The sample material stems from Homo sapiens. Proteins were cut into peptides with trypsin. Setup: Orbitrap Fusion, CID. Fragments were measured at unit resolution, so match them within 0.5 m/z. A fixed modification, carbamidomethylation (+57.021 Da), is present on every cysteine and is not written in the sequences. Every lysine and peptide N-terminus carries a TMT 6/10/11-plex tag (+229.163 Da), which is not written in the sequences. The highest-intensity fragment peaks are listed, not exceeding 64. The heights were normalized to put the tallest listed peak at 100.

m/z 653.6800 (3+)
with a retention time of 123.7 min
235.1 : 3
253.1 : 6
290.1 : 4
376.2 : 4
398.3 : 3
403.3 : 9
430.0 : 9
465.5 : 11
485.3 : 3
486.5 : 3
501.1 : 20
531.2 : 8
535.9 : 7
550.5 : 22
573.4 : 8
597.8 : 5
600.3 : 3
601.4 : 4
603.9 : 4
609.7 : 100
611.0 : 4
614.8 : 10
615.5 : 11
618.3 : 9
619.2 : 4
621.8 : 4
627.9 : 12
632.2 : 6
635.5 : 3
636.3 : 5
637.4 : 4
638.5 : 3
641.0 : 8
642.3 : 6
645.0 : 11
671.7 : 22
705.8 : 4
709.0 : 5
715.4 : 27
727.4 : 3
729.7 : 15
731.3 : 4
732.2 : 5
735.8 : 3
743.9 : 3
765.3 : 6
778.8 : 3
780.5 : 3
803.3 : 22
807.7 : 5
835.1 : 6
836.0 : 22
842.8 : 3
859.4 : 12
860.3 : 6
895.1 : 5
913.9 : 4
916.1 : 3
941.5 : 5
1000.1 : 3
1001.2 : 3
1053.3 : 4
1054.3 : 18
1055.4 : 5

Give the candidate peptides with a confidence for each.
EIEQEAAVELSQLRD
Certainty: confident

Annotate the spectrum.
b14(3+) (609.7), b11(2+) (715.4), b8(2+) (550.5), b10(2+) (671.7), b7(2+) (501.1), b6(2+) (465.5), b9(2+) (614.8), y5 (618.3), y3 (403.3), a3 (573.4), y4 (531.2), y5 M+1 (619.2), y2 (290.1), y6 (731.3), y5-18 (600.3)

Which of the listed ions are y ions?
y2, y3, y4, y5 and y6.

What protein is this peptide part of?
Cytochrome b-c1 complex subunit Rieske, mitochondrial (UQCRFS1, P47985), residues 183 to 197.